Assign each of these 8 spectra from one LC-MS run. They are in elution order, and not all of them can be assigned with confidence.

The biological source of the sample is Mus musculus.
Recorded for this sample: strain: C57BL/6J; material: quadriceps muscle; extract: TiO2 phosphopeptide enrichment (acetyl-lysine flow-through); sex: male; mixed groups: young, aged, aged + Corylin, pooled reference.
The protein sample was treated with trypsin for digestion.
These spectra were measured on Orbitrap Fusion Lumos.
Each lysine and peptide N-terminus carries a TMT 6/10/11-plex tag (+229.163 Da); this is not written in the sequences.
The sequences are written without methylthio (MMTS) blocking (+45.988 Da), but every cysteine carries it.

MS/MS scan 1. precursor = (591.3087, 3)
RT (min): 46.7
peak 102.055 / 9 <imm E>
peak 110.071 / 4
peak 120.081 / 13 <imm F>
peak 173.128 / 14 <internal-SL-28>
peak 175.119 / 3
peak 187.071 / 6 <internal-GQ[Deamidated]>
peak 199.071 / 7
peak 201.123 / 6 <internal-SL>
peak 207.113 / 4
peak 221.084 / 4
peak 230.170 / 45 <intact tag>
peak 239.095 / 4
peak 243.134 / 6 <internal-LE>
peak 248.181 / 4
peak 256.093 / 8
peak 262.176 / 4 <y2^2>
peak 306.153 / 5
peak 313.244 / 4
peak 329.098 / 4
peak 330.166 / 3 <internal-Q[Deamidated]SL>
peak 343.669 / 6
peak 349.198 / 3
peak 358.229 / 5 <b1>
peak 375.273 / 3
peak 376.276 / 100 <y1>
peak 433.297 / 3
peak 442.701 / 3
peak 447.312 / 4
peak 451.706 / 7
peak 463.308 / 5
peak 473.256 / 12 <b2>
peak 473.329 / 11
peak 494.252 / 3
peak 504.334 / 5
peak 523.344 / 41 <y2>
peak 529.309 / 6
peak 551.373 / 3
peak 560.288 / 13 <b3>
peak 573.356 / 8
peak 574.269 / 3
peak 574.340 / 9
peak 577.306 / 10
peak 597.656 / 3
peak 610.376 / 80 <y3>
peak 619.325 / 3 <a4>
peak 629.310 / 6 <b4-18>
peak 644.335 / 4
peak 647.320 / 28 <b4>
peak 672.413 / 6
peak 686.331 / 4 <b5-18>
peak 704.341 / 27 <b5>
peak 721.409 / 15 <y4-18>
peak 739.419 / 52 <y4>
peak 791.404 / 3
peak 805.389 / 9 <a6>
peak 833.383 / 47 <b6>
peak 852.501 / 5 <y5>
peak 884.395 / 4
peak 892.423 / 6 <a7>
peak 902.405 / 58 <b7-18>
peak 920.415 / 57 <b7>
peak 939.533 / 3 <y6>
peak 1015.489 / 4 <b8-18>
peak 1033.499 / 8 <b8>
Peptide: QDSSGQ[Deamidated]SLESFK, confident
Matched intensity: 81%
Precursor neutral mass: 1770.904 Da
Order not fixed by the main ion series: none

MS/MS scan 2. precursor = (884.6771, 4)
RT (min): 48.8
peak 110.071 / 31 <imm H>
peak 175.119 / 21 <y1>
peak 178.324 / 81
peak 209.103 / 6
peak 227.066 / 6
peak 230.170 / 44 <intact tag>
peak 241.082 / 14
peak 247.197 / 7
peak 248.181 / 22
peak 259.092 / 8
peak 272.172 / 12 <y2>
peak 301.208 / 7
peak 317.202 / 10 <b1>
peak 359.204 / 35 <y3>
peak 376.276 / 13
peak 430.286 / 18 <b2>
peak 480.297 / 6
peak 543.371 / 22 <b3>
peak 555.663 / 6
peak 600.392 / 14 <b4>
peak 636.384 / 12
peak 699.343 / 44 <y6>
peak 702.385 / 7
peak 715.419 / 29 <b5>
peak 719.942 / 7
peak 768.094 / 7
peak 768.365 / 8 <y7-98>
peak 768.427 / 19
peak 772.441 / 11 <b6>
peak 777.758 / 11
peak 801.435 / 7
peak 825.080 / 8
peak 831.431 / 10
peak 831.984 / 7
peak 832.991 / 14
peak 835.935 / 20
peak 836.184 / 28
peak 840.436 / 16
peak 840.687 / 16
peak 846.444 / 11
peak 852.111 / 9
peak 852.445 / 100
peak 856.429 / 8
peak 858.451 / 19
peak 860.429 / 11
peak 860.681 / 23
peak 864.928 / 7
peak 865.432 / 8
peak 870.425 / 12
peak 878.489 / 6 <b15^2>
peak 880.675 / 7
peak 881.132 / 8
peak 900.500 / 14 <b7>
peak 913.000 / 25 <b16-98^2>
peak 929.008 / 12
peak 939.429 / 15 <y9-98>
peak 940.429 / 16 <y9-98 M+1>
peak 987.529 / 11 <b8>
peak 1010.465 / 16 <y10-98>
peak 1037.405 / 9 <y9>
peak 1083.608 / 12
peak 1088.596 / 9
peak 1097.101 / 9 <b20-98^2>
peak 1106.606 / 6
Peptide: SLIGN[Deamidated]GQSPALPRPHS[Phospho]PLSAHAGNS[Phospho]PQDSPR, probable
Matched intensity: 40%
Precursor neutral mass: 3534.679 Da
Order not fixed by the main ion series: P9-H15, S16-A22, G23-S25, P26-D28

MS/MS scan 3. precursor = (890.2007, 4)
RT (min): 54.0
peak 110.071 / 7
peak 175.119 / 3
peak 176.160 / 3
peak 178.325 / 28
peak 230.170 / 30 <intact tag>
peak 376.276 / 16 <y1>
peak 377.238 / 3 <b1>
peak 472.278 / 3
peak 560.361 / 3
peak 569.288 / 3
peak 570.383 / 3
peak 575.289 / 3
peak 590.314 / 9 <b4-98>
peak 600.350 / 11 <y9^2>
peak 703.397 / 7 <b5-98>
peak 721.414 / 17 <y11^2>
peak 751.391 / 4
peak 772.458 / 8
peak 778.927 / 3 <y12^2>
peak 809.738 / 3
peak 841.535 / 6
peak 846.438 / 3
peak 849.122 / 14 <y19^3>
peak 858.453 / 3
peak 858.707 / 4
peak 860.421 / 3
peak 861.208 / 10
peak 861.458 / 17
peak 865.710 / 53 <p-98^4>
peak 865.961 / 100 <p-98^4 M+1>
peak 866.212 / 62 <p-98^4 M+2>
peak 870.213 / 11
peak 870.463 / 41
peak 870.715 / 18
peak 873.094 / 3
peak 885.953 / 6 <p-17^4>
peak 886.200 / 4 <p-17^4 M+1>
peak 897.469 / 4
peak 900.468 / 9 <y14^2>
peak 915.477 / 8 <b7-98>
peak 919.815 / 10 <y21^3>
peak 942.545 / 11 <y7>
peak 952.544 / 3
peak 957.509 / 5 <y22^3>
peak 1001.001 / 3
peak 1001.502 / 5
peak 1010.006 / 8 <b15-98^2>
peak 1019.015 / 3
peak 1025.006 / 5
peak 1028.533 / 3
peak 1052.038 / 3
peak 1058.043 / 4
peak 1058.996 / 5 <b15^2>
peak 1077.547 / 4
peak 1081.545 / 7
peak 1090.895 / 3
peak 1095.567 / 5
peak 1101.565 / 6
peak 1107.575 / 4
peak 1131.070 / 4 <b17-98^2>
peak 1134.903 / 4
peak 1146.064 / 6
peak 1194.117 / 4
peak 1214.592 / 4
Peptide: FGS[Phospho]SIPDSKVSDNEDLETRPGPSVEK, possible; FGSS[Phospho]IPDSKVSDNEDLETRPGPSVEK, possible; FGSSIPDS[Phospho]KVSDNEDLETRPGPSVEK, unlikely
Precursor neutral mass: 3556.774 Da

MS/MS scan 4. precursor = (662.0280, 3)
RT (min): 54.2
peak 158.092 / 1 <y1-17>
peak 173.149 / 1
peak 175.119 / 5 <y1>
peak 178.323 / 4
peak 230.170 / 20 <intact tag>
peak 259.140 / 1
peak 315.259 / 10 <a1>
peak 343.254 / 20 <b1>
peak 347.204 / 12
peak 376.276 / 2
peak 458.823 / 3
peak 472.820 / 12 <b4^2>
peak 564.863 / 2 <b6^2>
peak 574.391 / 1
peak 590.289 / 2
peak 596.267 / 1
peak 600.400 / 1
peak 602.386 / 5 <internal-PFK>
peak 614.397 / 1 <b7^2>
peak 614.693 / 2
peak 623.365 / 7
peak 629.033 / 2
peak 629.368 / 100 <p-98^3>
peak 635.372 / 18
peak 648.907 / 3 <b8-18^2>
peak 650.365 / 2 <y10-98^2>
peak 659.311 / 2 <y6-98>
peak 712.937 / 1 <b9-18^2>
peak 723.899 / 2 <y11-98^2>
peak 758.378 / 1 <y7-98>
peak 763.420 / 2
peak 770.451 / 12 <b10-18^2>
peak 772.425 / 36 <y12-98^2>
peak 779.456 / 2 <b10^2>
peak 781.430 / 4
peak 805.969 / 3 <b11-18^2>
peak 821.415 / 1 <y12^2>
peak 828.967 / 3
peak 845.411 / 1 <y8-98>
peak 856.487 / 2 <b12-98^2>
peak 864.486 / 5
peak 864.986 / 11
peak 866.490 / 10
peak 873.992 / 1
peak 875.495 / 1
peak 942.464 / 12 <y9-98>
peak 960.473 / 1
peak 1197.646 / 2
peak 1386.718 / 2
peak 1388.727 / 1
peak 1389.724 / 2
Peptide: LPFKPSVSQN[Deamidated]AT[Phospho]R, possible; LPFKPSVSQ[Deamidated]NAT[Phospho]R, unlikely
Precursor neutral mass: 1983.062 Da

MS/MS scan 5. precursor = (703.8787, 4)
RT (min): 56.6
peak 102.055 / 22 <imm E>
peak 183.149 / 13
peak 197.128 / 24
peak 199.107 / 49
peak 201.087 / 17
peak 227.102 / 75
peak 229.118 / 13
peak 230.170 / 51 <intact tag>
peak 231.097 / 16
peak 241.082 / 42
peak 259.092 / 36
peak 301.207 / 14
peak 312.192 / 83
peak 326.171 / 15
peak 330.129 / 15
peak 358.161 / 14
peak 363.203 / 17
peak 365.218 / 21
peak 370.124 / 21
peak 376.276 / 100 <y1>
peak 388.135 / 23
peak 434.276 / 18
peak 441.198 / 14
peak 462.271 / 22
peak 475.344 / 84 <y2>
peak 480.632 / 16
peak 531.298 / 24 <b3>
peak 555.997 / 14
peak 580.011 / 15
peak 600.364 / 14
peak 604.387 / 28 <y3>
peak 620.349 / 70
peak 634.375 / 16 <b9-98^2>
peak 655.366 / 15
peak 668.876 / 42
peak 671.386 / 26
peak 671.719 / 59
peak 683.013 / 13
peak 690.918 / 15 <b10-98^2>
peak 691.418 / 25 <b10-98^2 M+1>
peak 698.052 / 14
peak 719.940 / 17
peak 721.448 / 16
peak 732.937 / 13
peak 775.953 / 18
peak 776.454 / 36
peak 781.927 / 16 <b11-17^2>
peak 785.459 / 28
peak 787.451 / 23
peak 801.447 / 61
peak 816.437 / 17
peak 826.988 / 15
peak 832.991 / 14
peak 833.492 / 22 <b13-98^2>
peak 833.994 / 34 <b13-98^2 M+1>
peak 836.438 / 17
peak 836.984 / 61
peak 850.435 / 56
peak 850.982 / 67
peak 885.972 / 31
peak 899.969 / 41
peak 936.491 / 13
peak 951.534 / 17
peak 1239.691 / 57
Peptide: TEAPAAAKS[Phospho]LTSPLDDTEVK selected as M+1, likely
Precursor neutral mass: 2811.486 Da (M+1 peak)

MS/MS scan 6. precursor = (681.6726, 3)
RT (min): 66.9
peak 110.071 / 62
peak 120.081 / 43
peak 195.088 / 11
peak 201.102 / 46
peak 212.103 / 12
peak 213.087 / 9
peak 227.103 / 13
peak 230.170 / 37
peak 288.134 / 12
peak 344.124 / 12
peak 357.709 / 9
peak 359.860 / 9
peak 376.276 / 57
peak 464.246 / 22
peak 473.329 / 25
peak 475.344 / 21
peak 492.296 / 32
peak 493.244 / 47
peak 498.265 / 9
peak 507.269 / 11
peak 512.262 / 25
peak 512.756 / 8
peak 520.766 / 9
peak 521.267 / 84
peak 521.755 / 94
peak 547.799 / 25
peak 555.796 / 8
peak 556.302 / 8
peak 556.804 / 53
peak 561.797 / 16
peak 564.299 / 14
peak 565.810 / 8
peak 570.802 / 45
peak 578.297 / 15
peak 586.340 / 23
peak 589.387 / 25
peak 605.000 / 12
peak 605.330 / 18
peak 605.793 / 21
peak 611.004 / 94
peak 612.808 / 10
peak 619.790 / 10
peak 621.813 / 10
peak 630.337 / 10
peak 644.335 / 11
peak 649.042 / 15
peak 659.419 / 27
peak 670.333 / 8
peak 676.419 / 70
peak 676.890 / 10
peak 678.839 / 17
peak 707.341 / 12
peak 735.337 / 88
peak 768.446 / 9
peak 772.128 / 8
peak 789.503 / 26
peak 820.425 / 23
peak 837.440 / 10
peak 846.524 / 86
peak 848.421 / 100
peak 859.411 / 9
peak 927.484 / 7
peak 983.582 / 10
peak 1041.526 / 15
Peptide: no reliable match
Precursor neutral mass: 2041.996 Da

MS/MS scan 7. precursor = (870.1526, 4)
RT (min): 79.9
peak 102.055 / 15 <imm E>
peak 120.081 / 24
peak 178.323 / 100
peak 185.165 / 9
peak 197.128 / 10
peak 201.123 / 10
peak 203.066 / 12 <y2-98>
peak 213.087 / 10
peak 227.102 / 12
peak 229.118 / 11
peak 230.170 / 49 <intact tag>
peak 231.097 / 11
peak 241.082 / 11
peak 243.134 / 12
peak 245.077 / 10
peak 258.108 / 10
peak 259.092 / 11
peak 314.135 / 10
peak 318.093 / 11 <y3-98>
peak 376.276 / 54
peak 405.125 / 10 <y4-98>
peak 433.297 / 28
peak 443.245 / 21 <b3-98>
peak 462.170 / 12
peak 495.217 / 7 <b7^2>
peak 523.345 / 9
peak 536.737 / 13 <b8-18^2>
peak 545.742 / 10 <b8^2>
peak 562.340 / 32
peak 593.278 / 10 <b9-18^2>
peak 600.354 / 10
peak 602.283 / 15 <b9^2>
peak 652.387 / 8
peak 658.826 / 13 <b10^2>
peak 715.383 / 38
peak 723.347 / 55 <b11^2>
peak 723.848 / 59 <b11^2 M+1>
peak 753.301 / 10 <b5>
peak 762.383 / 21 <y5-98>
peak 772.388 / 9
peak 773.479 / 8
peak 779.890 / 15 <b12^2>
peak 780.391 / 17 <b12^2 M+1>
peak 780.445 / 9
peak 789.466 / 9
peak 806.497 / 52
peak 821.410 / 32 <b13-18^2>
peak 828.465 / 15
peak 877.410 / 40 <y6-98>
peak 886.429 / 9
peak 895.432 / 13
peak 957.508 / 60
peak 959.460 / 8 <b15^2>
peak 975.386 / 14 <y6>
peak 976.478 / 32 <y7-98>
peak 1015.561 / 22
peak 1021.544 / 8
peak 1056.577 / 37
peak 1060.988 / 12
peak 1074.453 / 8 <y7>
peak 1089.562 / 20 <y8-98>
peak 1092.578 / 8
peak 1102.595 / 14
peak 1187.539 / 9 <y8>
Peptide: GSS[Phospho]PDVHTLLEITEESDAVLVDKSDS[Phospho]D selected as M+1, probable; GS[Phospho]SPDVHTLLEITEESDAVLVDKSDS[Phospho]D selected as M+1, unlikely
Matched intensity: 42%
Precursor neutral mass: 3476.581 Da (M+1 peak)
Order not fixed by the main ion series: G1-D5, V6-H7, T13-E15, S16-V19, D22-D27

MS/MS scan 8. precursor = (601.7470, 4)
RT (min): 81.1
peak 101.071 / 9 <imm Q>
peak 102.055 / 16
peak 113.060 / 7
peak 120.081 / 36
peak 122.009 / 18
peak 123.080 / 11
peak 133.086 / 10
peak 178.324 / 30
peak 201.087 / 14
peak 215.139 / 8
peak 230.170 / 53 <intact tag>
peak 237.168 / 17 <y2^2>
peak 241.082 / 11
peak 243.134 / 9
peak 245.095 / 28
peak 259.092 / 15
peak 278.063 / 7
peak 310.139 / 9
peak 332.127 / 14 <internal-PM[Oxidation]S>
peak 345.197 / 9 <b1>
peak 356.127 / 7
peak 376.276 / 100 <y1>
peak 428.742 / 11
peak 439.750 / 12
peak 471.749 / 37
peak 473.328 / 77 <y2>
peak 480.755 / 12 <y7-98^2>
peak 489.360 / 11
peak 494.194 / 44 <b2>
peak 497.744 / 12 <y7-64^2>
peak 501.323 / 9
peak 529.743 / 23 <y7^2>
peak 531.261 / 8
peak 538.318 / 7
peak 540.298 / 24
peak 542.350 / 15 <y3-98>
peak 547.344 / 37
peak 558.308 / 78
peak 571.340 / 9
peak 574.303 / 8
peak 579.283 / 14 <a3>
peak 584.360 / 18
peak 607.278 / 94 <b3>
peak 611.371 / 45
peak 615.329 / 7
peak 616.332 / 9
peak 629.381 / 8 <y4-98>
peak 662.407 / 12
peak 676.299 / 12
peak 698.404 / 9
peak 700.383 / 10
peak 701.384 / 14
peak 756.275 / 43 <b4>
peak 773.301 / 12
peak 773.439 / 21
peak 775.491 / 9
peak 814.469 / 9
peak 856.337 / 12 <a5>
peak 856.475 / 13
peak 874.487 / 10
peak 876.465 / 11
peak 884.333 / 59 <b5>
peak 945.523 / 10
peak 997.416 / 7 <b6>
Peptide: DCLCQLCAQPM[Oxidation]SSS[Phospho]PK selected as M+1, likely; DCLCQLCAQPM[Oxidation]SS[Phospho]SPK selected as M+1, unlikely
Precursor neutral mass: 2402.959 Da (M+1 peak)